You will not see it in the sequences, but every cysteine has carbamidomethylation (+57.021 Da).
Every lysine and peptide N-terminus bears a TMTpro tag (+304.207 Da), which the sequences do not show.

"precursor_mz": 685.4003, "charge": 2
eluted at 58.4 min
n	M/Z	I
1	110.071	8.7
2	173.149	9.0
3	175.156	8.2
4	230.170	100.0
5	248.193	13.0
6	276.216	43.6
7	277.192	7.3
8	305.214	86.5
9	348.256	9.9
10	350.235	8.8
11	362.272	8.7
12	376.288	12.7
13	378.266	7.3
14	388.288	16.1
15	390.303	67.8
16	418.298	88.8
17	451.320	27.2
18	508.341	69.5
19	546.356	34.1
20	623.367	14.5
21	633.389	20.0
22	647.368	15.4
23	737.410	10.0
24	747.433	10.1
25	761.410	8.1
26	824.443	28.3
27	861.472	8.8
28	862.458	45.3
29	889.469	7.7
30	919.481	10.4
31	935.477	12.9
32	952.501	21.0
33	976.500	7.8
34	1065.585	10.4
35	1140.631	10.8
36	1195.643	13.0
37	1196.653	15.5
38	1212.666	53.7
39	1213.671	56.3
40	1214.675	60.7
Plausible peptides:
* IQSNDGK (99%)
Chemical formula: C46[13C]14H102N12[15N]4O19 | Calculated monoisotopic mass: 1368.7858 Da | Precursor mass error: +0.2 ppm | Matched intensity: 51% | Backbone bonds with an ion: 6 of 6 | From protein: Protein GOLM2 (GOLM2, Q6P4E1) | Protein positions: 198-204 | Species: Homo sapiens
Peak assignments:
m/z 305.214: tag ion
m/z 390.303: a1
m/z 418.298: b1
m/z 451.320: y1
m/z 508.341: y2
m/z 546.356: b2
m/z 623.367: y3
m/z 633.389: b3
m/z 737.410: y4
m/z 747.433: b4
m/z 824.443: y5
m/z 862.458: b5
m/z 919.481: b6
m/z 935.477: y6-NH3
m/z 952.501: y6

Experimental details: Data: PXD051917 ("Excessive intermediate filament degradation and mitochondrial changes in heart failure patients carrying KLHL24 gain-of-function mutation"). Organism: Homo sapiens. Cleaved with trypsin. Which instrument and fragmentation? Orbitrap Exploris 480 and HCD.